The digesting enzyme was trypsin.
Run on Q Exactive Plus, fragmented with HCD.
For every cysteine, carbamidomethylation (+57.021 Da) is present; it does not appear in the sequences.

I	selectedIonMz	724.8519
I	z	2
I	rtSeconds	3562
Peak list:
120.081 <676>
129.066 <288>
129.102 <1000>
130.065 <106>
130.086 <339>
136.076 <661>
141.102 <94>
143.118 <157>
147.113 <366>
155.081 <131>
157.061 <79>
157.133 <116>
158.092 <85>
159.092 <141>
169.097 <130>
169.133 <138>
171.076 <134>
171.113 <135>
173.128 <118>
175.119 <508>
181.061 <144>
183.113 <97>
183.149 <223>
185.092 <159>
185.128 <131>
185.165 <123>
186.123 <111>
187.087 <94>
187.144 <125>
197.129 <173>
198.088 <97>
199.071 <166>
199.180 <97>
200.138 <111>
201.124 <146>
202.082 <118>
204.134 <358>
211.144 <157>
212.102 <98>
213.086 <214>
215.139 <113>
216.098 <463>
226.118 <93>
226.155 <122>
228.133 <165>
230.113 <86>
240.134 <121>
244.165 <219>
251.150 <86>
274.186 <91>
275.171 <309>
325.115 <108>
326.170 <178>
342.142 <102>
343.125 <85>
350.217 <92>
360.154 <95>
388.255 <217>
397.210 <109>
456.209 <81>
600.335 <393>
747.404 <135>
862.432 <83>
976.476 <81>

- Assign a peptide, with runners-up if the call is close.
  {"TNSGINDFPDLAGK": "99%"}

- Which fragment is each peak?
  129.102 = y1-H2O; 120.081 = F immonium; 216.098 = b2; 600.335 = y6; 147.113 = y1; 204.134 = y2; 130.086 = y1-NH3; 275.171 = y3; 388.255 = y4; 326.170 = internal-PDL; 199.071 = b2-NH3; 747.404 = y7; 186.123 = y2-H2O; 397.210 = internal-PDLA; 342.142 = b4-H2O; 198.088 = b2-H2O; 360.154 = b4; 343.125 = b4-NH3; 862.432 = y8; 456.209 = b5-NH3; 976.476 = y9